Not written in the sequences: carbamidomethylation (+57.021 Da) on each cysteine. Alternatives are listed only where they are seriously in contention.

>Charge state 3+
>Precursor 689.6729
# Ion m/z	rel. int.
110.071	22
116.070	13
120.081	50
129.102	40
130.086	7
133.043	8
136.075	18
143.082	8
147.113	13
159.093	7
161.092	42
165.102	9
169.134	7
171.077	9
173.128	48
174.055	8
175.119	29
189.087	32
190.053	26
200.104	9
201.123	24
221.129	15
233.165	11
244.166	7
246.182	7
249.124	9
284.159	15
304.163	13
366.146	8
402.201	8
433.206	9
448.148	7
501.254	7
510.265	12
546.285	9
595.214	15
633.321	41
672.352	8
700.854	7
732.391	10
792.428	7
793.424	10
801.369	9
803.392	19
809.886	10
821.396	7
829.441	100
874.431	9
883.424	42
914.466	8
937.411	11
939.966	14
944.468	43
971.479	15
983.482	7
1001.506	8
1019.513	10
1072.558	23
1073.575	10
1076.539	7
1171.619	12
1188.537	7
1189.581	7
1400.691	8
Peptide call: TSIFW[+31.9898]NDVKDPVSIEER (confidence 90%)
Monoisotopic mass: 2065.9956 Da
Mass error: +0.6 ppm
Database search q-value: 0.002
From protein: Eukaryotic translation initiation factor 3 subunit B (EIF3B, P55884)
Location: 316-332
Species: Homo sapiens
Precursor neutral mass: 2065.997 Da
Residues whose order the peaks leave open: N6-D7
Peaks accounted for: y1 = 175.119; y2 = 304.163; y3 = 433.206; y4 = 546.285; y5 = 633.321; y6 = 732.391; y7 = 829.441; y8 = 944.468; y9 = 1072.558; y10 = 1171.619; y12 = 1400.691; y12 2+ = 700.854; y13 2+ = 809.886; y14 2+ = 883.424; y15 2+ = 939.966; y16 2+ = 983.482; b2 = 189.087; y13-NH3 2+ = 801.369; b2-H2O = 171.077; b3-H2O = 284.159; a2 = 161.092; int SI-CO = 173.128; int SI = 201.123; int FW[+31.9898] = 366.146; int W[+31.9898]ND = 448.148; int FW[+31.9898]ND = 595.214; imm(F) = 120.081; imm(W) = 159.093

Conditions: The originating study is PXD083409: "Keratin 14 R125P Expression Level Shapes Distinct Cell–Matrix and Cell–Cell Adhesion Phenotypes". Material from Homo sapiens was analysed. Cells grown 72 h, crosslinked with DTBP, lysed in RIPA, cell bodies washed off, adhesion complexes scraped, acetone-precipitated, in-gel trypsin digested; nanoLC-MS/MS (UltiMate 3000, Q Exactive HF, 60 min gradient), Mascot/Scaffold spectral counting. Recorded for this sample: material: integrin adhesion complexes from keratinocytes; time: 72 h culture; extract: DTBP-crosslinked integrin adhesion complex isolation, in-gel trypsin digestion. The digest was prepared with trypsin. What were the spectra measured on? Q Exactive HF.